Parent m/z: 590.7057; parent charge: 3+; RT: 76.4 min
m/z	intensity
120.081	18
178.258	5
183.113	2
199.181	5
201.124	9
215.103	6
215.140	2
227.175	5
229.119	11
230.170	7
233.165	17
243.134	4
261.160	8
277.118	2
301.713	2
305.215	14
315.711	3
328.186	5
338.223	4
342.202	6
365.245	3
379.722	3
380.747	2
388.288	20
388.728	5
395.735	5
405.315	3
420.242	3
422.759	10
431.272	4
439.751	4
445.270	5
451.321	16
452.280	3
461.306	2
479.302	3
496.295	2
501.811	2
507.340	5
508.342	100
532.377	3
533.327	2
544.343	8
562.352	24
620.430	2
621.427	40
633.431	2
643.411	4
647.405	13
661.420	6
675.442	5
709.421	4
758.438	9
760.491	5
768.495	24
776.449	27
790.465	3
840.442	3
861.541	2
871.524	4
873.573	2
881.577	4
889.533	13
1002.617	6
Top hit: EK[+304.2071]VDLLFLGK[+304.2071]
Match probability: 99%
PTMs: a TMTpro tag on K2 and a TMTpro tag on K10
Bonds covered: 8 of 9
Observed mass: 1769.095 Da
Residues whose order the peaks leave open: E1-K2
Fragment annotation: y1 (451.321), y2 (508.342), y3 (621.427), y4 (768.495), y5 (881.577), b2 (562.352), b3 (661.420), b4 (776.449), b4²⁺ (388.728), b5 (889.533), b5²⁺ (445.270), b6 (1002.617), b6²⁺ (501.811), b2-H2O (544.343), b3-H2O (643.411), b4-H2O (758.438), b4-H2O²⁺ (379.722), b5-H2O (871.524), a3 (633.431), a5 (861.541), internal LL-CO (199.181), internal DL-CO (201.124), internal VD (215.103), internal LL (227.175), internal DL (229.119), internal LF-CO (233.165), internal LF (261.160), internal VDL (328.186), internal DLL (342.202), internal K[+304.2071]V (532.377), internal K[+304.2071]VD (647.405), internal K[+304.2071]VDL (760.491), imm F (120.081), cleaved tag (305.215)

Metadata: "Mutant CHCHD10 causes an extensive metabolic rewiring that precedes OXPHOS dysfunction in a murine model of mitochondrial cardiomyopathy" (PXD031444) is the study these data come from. The sample was prepared from Mus musculus. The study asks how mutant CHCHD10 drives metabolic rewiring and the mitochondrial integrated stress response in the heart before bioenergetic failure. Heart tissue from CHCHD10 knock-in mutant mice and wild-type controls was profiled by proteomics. The sample: material: heart. Proteins were digested with trypsin. Fragment spectra were generated by HCD and measured on Orbitrap Fusion Lumos.